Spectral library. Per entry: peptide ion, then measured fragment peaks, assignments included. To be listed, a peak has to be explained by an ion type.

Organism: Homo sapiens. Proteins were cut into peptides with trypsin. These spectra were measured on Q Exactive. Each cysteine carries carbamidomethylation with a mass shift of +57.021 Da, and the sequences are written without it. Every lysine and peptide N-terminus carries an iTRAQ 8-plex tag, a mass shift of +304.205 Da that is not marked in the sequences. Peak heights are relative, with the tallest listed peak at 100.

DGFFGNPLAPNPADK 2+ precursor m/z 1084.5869
284.12	14	int(PAD)
305.21	31	whole tag
392.24	11	a1
420.24	100	b1
451.32	87	y1
477.26	29	b2
566.34	14	y2
596.33	41	a3
624.33	48	b3
734.43	51	y4
743.40	19	a4
771.39	26	b4
828.41	19	b5
942.46	83	b6
945.53	38	y6
1016.57	13	y7
1039.51	16	b7
1124.60	11	a8
1152.60	24	b8
1223.64	21	b9
1226.70	12	y9
Reliability: 99%

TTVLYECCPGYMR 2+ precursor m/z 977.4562
136.08	66	imm Y
158.09	18	y1-NH3
175.12	100	y1
305.21	65	whole tag
318.15	32	int(PGY)
406.26	54	b1
489.29	60	b2-H2O
507.30	63	b2
578.38	35	a3
606.27	47	y5-NH3
606.37	68	b3
623.30	95	y5
719.46	62	b4
783.32	19	y6
943.36	61	y7
1072.40	30	y8
1235.47	74	y9
1348.55	64	y10
1447.60	22	y11
1548.66	48	y12
Reliability: 99%

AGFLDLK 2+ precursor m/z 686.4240
305.21	64	whole tag
348.25	13	a1
376.25	93	b1
433.27	41	b2
451.32	100	y1
552.34	36	a3
564.40	54	y2
580.34	52	b3
679.43	14	y3
693.42	19	b4
808.45	69	b5
921.54	15	b6
996.60	15	y6
Reliability: 99%

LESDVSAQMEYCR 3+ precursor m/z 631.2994
101.07	24	imm Q
102.06	17	imm E
104.05	8	imm M
131.08	17	int(SA-CO)
133.04	8	imm C(cam)
136.08	27	imm Y
158.09	11	y1-NH3
159.08	13	int(SA)
169.10	14	int(VS-H2O)
175.12	37	y1
187.11	11	int(VS)
200.10	10	int(AQ)
203.07	9	int(SD)
305.21	24	whole tag
318.12	17	y2-NH3
335.15	13	y2
418.29	68	b1
481.19	9	y3-NH3
498.21	36	y3
547.34	41	b2
627.26	35	y4
634.37	14	b3
749.39	100	b4
758.30	42	y5
848.46	14	b5
869.33	16	y6-NH3
886.35	18	y6
917.48	21	b6-H2O
935.49	8	b6
1044.42	13	y8
Reliability: 99%

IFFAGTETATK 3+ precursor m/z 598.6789
102.06	20	imm E
305.21	41	whole tag
390.30	16	a1
418.29	100	b1
451.32	84	y1
537.37	14	a2
552.36	52	y2
565.36	76	b2
623.40	21	y3
684.44	15	a3
712.43	52	b3
724.45	16	y4
783.47	28	b4
840.49	18	b5
923.53	10	b6-H2O
Reliability: 99%